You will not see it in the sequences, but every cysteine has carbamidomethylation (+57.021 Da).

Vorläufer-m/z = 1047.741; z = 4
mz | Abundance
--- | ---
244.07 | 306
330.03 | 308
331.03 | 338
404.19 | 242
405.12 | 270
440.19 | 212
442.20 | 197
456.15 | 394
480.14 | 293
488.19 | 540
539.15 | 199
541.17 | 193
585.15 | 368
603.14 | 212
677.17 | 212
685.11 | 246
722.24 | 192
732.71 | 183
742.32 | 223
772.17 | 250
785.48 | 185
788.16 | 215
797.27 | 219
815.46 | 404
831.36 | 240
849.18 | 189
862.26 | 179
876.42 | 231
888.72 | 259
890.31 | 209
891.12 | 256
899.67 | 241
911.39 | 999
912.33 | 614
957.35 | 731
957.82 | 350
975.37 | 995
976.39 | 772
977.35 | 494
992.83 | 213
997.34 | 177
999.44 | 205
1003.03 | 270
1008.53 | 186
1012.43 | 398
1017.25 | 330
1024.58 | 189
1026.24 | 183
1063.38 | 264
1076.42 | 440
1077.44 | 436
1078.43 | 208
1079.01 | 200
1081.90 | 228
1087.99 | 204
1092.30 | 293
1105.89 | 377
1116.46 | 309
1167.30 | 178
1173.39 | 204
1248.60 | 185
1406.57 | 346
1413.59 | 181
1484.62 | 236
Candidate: DM[Oxidation]GIEDPDKVYNAEELASGETVLFAACGITPGTLM[Oxidation]EGVR
Estimated confidence: fairly confident, 90%
Mods: oxidation on M2 and oxidation on M35
Formula: C178H283N45O65S3
Intensity explained: 34%
Bond coverage: 12 of 38
Species: Trichodesmium erythraeum
Measured neutral mass: 4186.935 Da
Order not shown by the fragments: D1-D6, P7-K9, Y11-A13, L16-S18, E20-A26, C27-I29, P31-E36, G37-R39
Peaks accounted for: y9+ = 975.37 | y9+ M+1 = 976.39 | y9-H2O+ = 957.35 | y9++ = 488.19 | y10+ = 1076.42 | y13+ = 1406.57 | y3+ = 331.03 | b9+ = 1017.25 | b10+ = 1116.46 | a4+ = 405.12 | b20-NH3++ or b20-H2O++ = 1081.90 | b14++ = 797.27 | b6+ = 677.17 | y4-H2O+ = 442.20 | b13++ = 732.71 | b19++ = 1026.24 | b15++ = 862.26 | b18++ = 997.34

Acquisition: Organism: Trichodesmium erythraeum IMS101. Recorded for this sample: strain: IMS101. Peptides were produced with trypsin as the protease. For these measurements the instrument was Orbitrap Fusion. MS2 resolution: low (0.5 m/z tolerance).